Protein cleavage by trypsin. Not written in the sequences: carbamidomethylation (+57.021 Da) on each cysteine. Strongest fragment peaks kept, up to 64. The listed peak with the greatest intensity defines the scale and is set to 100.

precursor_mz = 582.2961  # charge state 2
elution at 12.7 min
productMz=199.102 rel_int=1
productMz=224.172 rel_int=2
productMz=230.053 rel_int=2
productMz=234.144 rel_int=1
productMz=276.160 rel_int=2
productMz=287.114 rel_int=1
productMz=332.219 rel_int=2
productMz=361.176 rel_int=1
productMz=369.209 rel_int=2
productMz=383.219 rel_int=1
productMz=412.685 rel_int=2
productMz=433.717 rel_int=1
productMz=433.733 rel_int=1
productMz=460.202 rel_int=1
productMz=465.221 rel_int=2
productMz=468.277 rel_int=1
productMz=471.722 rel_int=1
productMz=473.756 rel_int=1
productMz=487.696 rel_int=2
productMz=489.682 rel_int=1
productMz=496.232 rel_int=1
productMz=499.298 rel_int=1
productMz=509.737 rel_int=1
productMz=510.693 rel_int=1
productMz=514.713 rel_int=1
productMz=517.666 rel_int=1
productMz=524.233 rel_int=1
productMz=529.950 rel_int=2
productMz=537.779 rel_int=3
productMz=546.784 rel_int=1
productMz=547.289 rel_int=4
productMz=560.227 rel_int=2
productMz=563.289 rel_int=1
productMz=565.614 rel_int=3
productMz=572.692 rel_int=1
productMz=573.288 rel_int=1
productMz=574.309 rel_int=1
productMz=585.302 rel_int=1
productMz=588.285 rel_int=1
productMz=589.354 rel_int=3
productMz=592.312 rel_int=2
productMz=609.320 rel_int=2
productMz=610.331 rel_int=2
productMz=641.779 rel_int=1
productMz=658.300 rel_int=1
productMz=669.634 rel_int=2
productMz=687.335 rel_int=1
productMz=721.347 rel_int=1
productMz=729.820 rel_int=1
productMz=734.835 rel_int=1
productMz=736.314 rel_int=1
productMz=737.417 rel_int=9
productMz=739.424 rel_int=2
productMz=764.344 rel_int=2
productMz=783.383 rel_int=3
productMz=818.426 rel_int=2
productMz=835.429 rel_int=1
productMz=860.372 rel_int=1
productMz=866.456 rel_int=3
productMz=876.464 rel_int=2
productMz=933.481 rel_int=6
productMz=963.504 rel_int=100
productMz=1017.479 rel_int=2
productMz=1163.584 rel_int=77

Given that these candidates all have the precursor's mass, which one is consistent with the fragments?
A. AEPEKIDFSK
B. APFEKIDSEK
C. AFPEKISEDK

The peptide is AEPEKIDFSK (A). The matched b and y ions number 11 for A, 3 for B and 2 for C.

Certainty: firm, 99%
Fragment assignments: 234.144 [y2] | 369.209 [y6^2] | 433.733 [y7^2] | 468.277 [internal-PEKI] | 496.232 [y4] | 537.779 [y9-18^2] | 546.784 [y9^2] | 573.288 [precursor-18^2] | 609.320 [y5] | 737.417 [y6] | 783.383 [b7] | 866.456 [y7] | 963.504 [y8] | 1017.479 [b9] | 1163.584 [precursor]